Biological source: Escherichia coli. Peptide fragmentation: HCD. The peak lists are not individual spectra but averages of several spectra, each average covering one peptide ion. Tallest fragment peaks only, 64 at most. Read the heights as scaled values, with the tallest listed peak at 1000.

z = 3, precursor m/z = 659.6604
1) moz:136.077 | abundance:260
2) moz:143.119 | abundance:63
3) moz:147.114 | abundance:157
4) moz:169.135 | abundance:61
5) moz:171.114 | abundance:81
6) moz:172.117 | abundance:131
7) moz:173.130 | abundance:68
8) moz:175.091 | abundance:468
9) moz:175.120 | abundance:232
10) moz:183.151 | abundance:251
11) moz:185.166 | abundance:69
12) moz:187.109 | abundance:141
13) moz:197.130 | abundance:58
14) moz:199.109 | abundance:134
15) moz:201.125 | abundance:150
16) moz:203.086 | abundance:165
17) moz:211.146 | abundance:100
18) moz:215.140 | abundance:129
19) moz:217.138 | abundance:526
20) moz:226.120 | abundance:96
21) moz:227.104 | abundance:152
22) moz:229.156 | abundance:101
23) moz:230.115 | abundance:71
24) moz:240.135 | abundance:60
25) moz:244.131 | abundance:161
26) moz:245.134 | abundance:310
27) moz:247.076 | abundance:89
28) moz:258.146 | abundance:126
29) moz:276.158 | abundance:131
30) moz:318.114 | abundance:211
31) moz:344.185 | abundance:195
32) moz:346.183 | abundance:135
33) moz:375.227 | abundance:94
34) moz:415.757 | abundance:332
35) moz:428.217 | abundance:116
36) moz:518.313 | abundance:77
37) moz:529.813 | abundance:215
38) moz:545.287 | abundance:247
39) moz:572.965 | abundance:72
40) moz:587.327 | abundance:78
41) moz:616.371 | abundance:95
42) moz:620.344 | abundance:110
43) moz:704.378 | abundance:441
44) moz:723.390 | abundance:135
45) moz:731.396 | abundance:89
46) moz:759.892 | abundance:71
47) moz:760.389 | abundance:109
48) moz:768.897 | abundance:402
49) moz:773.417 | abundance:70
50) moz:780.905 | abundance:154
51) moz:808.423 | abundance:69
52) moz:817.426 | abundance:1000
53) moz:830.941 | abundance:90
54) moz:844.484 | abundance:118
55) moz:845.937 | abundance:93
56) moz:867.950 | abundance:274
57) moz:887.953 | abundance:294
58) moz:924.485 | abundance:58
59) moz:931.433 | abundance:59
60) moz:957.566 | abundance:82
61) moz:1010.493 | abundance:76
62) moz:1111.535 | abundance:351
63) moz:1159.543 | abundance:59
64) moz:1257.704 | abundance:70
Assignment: AMDVDGMGDKIIDQLVEK
Posterior probability: 0.99
Competing matches: none
Modifications: none
Elemental formula: C83H141N21O30S2
Explained intensity: 22%
Bond coverage: 12 of 17
Matched peaks: 147.114 -> y(1), 175.091 -> a(2), 203.086 -> b(2), 258.146 -> y(2)-18, 276.158 -> y(2), 318.114 -> b(3), 375.227 -> y(3), 616.371 -> y(5), 723.390 -> y(13)^2, 731.396 -> y(6), 780.905 -> y(14)^2, 844.484 -> y(7), 887.953 -> y(16)^2, 957.566 -> y(8), 1257.704 -> y(11)